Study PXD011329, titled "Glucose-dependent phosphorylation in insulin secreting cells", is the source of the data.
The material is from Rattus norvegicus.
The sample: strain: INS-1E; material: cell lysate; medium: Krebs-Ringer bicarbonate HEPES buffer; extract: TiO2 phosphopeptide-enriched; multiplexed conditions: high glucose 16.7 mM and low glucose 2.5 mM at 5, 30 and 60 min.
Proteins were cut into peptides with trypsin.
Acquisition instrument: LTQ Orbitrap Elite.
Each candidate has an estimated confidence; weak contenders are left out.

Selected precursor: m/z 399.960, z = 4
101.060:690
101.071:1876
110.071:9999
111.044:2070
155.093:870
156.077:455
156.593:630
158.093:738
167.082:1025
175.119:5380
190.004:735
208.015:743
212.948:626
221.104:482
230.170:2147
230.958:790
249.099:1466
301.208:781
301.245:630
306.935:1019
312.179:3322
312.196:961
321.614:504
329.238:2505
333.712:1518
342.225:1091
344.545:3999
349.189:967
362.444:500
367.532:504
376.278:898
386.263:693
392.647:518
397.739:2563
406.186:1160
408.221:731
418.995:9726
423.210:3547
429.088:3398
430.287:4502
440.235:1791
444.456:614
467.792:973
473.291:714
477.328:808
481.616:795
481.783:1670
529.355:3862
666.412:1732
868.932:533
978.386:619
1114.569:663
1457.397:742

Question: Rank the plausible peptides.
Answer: [TMT6plex]-VTVHQVS[Phospho]PQHR - 0.99

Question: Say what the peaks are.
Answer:
imm(H): 110.071
y1: 175.119
b2: 430.287
b3: 529.355
y3-NH3: 423.210
y2: 312.179
b5++: 397.739
b1: 329.238
tag ion: 230.170
imm(Q): 101.071
y3: 440.235
b4: 666.412
b7-H3PO4++: 481.783
b4++: 333.712
y1-NH3: 158.093
y2++: 156.593
a1: 301.245